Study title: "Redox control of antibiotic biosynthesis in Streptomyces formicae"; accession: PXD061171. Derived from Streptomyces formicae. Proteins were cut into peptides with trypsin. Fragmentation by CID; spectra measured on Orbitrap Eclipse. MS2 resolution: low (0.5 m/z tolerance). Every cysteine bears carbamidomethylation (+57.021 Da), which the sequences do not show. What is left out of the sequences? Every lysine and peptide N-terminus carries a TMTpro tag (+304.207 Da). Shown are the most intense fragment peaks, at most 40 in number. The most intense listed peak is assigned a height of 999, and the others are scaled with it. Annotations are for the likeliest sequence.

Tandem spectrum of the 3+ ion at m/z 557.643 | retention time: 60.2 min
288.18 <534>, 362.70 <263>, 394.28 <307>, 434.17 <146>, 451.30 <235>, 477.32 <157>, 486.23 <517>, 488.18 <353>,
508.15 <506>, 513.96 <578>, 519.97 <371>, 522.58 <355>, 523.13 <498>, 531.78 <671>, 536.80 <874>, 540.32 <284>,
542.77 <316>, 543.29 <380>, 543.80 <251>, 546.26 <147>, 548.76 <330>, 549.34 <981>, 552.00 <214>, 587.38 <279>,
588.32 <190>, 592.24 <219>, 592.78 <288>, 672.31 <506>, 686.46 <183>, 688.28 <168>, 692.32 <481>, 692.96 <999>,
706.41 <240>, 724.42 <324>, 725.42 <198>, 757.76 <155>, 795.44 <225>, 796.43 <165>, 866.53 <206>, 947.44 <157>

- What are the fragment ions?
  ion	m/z
y2 +LR	288.18
y4 +AE	488.18
y5 +V	587.38
y6 +H	724.42
y6++	362.70
y7 +A	795.44
y8 +A	866.53
y8++	434.17
b2 +GD	477.32
b5 +AGT	706.41
b8 +VAA	947.44
b9++ +H	543.29
b10++ +V	592.78
b12++ +AE	692.32
b5-H2O	688.28
precursor-H2O+++	552.00
y6 isotope	725.42

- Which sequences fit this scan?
  GDAGTVAAHVAELR
Reliability: secure

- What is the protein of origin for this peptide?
  DUF2520 domain-containing protein (J4032_02660, A0ABY3WUH2), residues 245 to 258 (shared; other genes: 1).

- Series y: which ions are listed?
  y2, y4, y5, y6, y7 and y8.

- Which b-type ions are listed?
  b2, b5, b8, b9, b10 and b12.